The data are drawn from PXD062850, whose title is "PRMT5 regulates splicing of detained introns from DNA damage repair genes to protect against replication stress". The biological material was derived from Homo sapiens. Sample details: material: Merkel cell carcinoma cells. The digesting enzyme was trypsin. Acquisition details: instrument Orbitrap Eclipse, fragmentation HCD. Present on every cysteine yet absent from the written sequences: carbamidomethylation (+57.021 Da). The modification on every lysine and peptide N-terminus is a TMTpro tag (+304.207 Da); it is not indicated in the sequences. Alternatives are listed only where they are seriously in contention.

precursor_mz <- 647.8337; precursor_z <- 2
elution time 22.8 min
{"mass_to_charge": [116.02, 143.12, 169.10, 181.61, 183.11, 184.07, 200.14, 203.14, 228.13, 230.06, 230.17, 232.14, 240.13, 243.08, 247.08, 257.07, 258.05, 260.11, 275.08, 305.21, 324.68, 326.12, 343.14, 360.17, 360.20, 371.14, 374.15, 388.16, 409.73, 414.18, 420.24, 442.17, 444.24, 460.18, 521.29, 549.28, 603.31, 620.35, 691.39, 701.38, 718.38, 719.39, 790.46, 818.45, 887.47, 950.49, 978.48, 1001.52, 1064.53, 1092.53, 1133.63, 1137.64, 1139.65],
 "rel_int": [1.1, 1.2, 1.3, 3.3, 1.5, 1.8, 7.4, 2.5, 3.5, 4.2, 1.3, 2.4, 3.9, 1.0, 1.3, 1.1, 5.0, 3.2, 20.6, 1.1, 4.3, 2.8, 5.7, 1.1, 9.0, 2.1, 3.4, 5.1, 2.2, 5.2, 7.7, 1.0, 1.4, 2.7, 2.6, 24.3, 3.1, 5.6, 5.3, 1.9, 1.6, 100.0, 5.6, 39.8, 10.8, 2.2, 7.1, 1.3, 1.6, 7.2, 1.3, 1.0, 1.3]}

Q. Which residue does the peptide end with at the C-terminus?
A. Alanine, written A.

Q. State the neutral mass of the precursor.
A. 1293.653 Da, which is the difference m/z − 1.00728 multiplied by 2.

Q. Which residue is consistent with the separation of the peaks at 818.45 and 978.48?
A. Here the gap is 160.03, a match for cysteine (C) with carbamidomethylation with its residue mass of 160.03.

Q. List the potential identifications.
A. DEVAVCNLA
Confidence: 0.99

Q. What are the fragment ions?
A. y2 (203.14), b1 (420.24), b2 (549.28), b4 (719.39), b5 (818.45), b6 (978.48), b7 (1092.53), y4-NH3 (460.18), b4-H2O (701.38), a2 (521.29), a3 (620.35), a4 (691.39), a5 (790.46), a6 (950.49), a7 (1064.53), int. NL-CO (200.14), int. NL (228.13), int. CN-CO (247.08), int. VC (260.11), int. CN (275.08), int. VCN (374.15), int. CNL (388.16), cleaved tag (305.21)

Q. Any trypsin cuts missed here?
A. Zero.

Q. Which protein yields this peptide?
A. Ribonucleoside-diphosphate reductase large subunit (RRM1, P23921), residues 439 to 447.